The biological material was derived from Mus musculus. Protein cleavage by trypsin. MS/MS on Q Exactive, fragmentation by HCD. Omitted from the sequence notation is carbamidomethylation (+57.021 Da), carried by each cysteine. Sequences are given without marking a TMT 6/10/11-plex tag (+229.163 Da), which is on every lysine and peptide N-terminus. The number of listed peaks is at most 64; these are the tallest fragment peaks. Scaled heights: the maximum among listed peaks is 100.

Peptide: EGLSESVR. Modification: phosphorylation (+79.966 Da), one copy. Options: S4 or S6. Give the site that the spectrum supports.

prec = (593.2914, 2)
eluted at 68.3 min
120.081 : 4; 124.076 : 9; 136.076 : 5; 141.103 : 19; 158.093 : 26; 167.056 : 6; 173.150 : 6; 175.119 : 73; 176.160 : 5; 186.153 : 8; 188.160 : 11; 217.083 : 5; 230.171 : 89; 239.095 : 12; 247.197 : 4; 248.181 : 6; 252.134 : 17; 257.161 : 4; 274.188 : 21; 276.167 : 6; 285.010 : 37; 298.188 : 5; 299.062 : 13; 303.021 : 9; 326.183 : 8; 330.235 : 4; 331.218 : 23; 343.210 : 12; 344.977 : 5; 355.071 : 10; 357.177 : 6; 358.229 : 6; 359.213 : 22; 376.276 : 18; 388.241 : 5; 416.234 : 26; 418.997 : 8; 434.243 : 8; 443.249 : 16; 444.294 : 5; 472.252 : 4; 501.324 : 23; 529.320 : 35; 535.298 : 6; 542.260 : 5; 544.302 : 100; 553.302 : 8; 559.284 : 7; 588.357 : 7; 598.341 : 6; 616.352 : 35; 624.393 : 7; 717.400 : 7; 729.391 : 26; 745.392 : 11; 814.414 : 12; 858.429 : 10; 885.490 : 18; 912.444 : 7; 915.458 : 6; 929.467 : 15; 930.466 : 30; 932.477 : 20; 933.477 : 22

The modification is on S6: EGLSES(ph)VR. On the basis of b4 at 616.352 and b5 at 745.392, the site that fits is S6, not S4.

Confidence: 99%
Identified fragments:
- parent-H3PO4++, 544.302
- intact tag, 230.171
- y1, 175.119
- b4, 616.352
- b3, 529.320
- y1-NH3, 158.093
- y7-H3PO4, 729.391
- b2, 416.234
- a1, 331.218
- a3, 501.324
- b1, 359.213
- y2, 274.188
- y3-H3PO4, 343.210
- b6-H3PO4, 814.414
- b5, 745.392
- a5, 717.400
- y5-H3PO4, 559.284
- a4, 588.357
- b4-H2O, 598.341
- int SE, 217.083
- a2, 388.241
- y2-NH3, 257.161
- y4-H3PO4, 472.252